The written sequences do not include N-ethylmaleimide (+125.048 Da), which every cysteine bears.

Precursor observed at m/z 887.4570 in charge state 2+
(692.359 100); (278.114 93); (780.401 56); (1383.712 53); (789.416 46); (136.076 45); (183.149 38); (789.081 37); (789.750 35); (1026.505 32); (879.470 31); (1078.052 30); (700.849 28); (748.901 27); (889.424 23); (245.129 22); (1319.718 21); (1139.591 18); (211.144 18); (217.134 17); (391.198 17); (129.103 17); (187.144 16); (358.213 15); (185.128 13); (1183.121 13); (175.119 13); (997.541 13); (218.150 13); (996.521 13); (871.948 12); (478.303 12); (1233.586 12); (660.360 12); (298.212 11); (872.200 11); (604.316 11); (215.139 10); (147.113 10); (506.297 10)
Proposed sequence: YNLPFLM(ox)VGGGGYTIR (prob. 90%)
PTMs: oxidation on M7
Chemical formula: C82H124N20O22S
Calculated mass: 1772.8920 Da
Matched intensity: 65%
Cleavages seen: 7 of 15
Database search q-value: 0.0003
Measured neutral mass: 1772.899 Da
Stretches of unproven order: Y1-N2, P4-F5, G9-I15
Assigned peaks: 692.36 is y13++; 278.11 is b2; 780.40 is y8; 1383.71 is y13; 136.08 is immonium Y; 183.15 is int LP-CO; 1026.51 is y10; 879.47 is y9; 748.90 is y14++; 245.13 is int PF; 1319.72 is y13-CH4SO; 1139.59 is y11; 211.14 is int LP; 217.13 is int PF-CO; 391.20 is b3; 187.14 is int TI-CO; 358.21 is int LPF; 175.12 is y1; 660.36 is y13-CH4SO++; 604.32 is int PFLM(ox)V; 215.14 is int TI

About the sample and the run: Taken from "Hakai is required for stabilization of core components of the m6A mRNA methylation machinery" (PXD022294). Sample from Drosophila melanogaster. Experimental condition: strain: S2R+; material: cells; silac mix: Hakai knockdown (heavy) vs lacZ control knockdown (light), forward. The digestion used trypsin. How were the spectra acquired? On Q Exactive Plus, using HCD.